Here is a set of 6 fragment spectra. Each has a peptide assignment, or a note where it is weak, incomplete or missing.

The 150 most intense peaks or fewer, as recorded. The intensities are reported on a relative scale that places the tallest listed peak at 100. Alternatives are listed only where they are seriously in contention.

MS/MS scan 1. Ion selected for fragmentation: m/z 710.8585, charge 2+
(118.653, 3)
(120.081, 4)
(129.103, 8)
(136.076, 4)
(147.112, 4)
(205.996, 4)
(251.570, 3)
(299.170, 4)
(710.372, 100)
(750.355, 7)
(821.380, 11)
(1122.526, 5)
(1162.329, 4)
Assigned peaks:
147.112  y(1)
821.380  y(7)
299.170  b(4)
129.103  y(1)-H2O
First choice: AGGLTSIANLD(+57.02)GM(+15.99)K
Confidence: 35%
Close rivals: anything else - 65%

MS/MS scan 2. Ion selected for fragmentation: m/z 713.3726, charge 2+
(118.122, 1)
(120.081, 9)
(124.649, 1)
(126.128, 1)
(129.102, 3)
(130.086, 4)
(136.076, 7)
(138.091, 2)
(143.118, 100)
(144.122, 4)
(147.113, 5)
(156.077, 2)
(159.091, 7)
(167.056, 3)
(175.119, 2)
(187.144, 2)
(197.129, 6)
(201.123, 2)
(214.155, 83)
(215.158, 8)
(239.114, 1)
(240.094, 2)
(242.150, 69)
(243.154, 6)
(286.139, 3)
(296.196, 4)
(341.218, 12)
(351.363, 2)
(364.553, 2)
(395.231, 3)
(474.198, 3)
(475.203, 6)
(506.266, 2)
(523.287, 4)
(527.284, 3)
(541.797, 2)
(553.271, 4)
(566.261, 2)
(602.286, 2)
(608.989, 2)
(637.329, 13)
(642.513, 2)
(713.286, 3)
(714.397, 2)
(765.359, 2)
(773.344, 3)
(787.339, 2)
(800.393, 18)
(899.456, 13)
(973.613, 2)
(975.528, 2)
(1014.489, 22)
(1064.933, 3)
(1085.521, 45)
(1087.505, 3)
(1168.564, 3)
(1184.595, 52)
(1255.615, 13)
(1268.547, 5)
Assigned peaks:
147.113  y(1)
395.231  y(3)
523.287  y(4)
637.329  y(5)
800.393  y(6)
899.456  y(7)
1014.489  y(8)
1085.521  y(9)
1184.595  y(10)
242.150  b(2)
341.218  b(3)
527.284  b(5)
129.102  y(1)-H2O
130.086  y(1)-NH3
143.118  a(1)
214.155  a(2)
286.139  int. VAD
120.081  imm(F)
136.076  imm(Y)
144.122  a(1) 13C
215.158  a(2) 13C
243.154  b(2) 13C
First choice: (+57.02)-LAVADVYNQTFK
Confidence: 55%
Close rivals: anything else - 45%

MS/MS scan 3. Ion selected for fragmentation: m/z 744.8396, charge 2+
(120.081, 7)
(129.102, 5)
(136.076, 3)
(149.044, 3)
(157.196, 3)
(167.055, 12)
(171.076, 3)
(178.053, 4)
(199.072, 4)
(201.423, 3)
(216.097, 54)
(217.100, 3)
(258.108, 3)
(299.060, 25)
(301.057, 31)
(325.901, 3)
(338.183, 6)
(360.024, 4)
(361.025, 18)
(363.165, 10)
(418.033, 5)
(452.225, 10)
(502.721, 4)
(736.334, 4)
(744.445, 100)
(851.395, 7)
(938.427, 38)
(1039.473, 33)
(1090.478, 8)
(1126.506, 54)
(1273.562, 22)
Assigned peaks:
338.183  y(2)
452.225  y(3)
851.395  y(6)
938.427  y(7)
1039.473  y(8)
1126.506  y(9)
1273.562  y(10)
216.097  b(2)
363.165  b(3)
199.072  b(2)-NH3
120.081  imm(F)
136.076  imm(Y)
217.100  b(2) 13C
First choice: TNFSTSD(+57.02)NINYR
Confidence: 70%
Close rivals: anything else - 30%

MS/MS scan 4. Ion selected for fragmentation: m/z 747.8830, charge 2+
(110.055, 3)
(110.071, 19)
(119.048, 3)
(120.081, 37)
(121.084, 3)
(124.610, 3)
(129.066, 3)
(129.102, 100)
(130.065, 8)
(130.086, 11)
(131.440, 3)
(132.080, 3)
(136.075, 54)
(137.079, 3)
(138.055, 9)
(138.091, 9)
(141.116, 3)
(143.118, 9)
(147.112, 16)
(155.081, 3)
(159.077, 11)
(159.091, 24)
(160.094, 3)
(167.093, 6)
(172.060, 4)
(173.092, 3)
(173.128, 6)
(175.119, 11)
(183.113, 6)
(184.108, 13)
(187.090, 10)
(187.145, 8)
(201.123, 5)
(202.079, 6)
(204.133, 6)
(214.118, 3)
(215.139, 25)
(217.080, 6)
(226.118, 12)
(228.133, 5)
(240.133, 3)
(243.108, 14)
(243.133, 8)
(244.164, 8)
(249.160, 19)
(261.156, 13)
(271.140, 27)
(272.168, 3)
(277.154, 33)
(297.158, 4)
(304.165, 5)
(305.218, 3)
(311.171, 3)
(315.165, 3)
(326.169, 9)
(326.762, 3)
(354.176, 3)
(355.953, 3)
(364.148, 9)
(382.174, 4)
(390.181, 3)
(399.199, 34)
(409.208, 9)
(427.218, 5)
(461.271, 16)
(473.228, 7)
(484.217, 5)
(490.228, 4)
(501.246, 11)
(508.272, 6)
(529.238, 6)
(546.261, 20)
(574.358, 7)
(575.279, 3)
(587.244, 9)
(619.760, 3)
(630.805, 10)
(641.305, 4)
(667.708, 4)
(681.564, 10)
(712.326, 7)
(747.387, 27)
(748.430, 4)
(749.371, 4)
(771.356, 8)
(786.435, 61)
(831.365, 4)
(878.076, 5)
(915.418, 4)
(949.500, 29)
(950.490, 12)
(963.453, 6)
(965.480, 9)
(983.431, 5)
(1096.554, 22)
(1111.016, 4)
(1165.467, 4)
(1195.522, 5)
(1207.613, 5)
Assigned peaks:
147.112  y(1)
261.156  y(2)
461.271  y(4)
574.358  y(5)
786.435  y(7)
949.500  y(8)
271.140  b(2)
399.199  b(3)
546.261  b(4)
130.086  y(1)-NH3
382.174  b(3)-NH3
529.238  b(4)-NH3
129.102  a(1)
173.128  int. TV-CO
183.113  int. TV-H2O
187.145  int. IT-CO
201.123  int. TV
214.118  int. VN
215.139  int. IT
243.108  int. NQ
297.158  int. TVN-H2O
315.165  int. TVN
326.169  int. PDI
427.218  int. PDIT
120.081  imm(F)
136.075  imm(Y)
121.084  imm(F) 13C
137.079  imm(Y) 13C
First choice: (+57.02)-VNQFYPDITVNK
Confidence: 70%
Close rivals: anything else - 30%

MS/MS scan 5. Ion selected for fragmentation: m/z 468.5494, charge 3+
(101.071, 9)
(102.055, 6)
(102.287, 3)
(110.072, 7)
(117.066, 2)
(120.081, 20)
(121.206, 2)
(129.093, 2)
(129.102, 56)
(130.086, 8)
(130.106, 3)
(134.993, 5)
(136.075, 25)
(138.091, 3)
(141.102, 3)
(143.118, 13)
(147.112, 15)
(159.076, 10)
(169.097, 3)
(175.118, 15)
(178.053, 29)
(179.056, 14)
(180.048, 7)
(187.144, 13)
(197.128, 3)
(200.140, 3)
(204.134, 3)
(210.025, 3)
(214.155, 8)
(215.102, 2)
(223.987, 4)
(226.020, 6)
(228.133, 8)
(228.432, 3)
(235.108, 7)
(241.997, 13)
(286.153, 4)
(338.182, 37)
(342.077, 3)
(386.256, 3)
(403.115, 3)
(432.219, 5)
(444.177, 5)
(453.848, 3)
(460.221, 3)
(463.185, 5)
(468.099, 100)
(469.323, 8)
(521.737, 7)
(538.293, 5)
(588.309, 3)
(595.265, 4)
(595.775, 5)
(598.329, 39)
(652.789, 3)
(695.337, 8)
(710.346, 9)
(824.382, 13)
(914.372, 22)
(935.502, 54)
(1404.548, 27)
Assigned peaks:
147.112  y(1)
914.372  y(7)
521.737  y(8)(2+)
652.789  y(10)(2+)
215.102  b(2)
129.102  y(1)-H2O
130.086  y(1)-NH3
102.055  imm(E)
120.081  imm(F)
136.075  imm(Y)
130.106  y(1)-H2O 13C
First choice: VDFKSED(+57.02)YESK
Confidence: 25%
Close rivals: VDFKSEDYE(+57.02)SK - 25%; VDFKSE(+57.02)DYESK - 20%; anything else - 30%

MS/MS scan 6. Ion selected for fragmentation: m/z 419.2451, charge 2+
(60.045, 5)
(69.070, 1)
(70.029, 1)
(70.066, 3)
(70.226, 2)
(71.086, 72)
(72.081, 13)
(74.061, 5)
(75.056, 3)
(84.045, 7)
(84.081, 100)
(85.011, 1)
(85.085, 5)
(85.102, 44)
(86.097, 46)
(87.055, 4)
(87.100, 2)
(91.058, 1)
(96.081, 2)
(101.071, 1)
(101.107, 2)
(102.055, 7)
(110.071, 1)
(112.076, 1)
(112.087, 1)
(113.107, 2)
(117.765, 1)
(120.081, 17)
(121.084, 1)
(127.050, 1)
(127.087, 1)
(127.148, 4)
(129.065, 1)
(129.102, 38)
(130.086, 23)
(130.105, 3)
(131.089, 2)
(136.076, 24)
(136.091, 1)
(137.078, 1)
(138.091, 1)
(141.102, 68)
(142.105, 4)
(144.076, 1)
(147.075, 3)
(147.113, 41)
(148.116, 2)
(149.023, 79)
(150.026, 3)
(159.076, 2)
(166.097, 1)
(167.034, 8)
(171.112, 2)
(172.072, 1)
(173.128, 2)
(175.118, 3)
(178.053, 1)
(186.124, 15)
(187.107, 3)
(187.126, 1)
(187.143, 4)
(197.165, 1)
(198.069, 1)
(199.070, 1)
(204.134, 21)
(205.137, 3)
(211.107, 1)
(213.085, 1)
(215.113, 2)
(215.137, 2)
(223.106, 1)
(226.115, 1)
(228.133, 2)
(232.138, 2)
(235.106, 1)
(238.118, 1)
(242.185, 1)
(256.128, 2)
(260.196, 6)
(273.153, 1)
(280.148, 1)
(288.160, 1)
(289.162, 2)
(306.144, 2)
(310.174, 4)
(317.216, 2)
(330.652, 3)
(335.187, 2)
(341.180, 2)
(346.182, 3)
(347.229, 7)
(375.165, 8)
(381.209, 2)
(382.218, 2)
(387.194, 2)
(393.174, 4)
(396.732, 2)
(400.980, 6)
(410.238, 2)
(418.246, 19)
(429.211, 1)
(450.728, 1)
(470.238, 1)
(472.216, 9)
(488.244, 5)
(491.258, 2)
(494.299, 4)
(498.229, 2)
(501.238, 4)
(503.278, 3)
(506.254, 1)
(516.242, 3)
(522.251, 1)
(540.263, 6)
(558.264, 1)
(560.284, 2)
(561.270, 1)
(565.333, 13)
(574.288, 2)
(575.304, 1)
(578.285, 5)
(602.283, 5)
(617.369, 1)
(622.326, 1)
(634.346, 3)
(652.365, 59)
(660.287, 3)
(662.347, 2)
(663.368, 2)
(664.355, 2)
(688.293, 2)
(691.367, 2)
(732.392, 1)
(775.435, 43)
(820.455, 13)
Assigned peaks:
147.113  y(1)
260.196  y(2)
347.229  y(3)
494.299  y(4)
565.333  y(5)
652.365  y(6)
273.153  b(2)
491.258  b(4)
578.285  b(5)
691.367  b(6)
129.102  y(1)-H2O
130.086  y(1)-NH3
242.185  y(2)-H2O
634.346  y(6)-H2O
256.128  b(2)-NH3
560.284  b(5)-H2O
561.270  b(5)-NH3
410.238  prec-H2O(2+)
306.144  int. SAF
393.174  int. SAFS
60.045  imm(S)
84.081  imm(K-NH3)
86.097  imm(L/I)
101.107  imm(K)
120.081  imm(F)
85.085  imm(K-NH3) 13C
87.100  imm(L/I) 13C
121.084  imm(F) 13C
130.105  y(1)-H2O 13C
131.089  y(1)-NH3 13C
148.116  y(1) 13C
First choice: K(+57.02)SAFSIK
Confidence: 55%
Close rivals: (+57.02)-KSAFSIK - 35%

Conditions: In terms of species, the sample is from Flavobacterium johnsoniae. Digest: trypsin. Source instrument: Q Exactive Plus. Multiply charged fragments may be listed at their singly charged m/z, since the data were charge-deconvoluted.